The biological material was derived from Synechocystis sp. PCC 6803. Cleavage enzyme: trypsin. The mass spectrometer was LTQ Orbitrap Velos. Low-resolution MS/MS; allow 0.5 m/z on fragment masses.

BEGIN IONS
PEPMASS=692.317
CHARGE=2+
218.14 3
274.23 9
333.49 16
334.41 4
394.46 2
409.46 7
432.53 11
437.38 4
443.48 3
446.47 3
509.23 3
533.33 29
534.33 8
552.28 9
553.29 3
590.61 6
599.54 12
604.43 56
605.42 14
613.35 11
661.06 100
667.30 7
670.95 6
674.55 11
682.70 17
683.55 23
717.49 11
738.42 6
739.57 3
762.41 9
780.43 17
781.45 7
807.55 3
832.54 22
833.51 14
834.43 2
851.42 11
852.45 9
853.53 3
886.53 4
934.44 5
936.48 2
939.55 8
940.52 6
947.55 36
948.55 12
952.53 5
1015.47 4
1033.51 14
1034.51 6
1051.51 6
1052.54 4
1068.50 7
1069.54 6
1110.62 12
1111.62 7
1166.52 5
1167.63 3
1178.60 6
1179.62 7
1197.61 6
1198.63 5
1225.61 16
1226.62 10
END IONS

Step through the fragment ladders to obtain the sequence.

The precursor, m/z 692.317 with charge state 2+, has neutral mass 1382.619 Da.

From a start of water plus a proton (19.018), the y ions read from the C-terminal end:
y2 218.14: +199.12 = possibly A + K/Q
y? 533.33: +315.19 = possibly E + W
y? 604.43: +71.10 = A
y? 717.49: +113.06 = L/I
y? 832.54: +115.05 = D
y? 947.55: +115.01 = D
y? 1110.62: +163.07 = Y
y? 1225.61: +114.99 = D
Taking the last y ion from MH+ leaves 158.02 = possibly A + S, or G + T

The b ions, taken from the N-terminus, build up from a proton (1.007):
b? 274.23: +273.22 = possibly S + W
b? 437.38: +163.15 = Y
b? 552.28: +114.90 = D
b? 667.30: +115.02 = D
b? 780.43: +113.13 = L/I
b? 851.42: +70.99 = A
b? 952.53: +101.11 = T
b? 1051.51: +98.98 = V
b? 1166.52: +115.01 = D
What remains between the final b ion and the whole peptide (MH+, less water)? 199.10 = possibly A + K/Q

These steps get as far as {158.02}DYDDLATVD{199.12}, leaving the gaps open. L is written for L/I.

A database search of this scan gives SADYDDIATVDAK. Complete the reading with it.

158.02 = SA (calculated 158.069)
199.12 = AK (calculated 199.132)
The peptide's calculated mass is 1382.620 Da.

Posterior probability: 99%
Fragment assignments:
218.14	y2
533.33	y5
604.43	y6
717.49	y7
832.54	y8
947.55	y9
1110.62	y10
1225.61	y11
613.35	y11++
274.23	b3
437.38	b4
552.28	b5
667.30	b6
780.43	b7
851.42	b8
952.53	b9
1051.51	b10
1166.52	b11
762.41	b7-H2O
934.44	b9-H2O
1033.51	b10-H2O
683.55	precursor-H2O++
553.29	b5 isotope
605.42	y6 isotope
781.45	b7 isotope
833.51	y8 isotope
948.55	y9 isotope
1034.51	b10-H2O isotope
1052.54	b10 isotope
1111.62	y10 isotope
1167.63	b11 isotope
1226.62	y11 isotope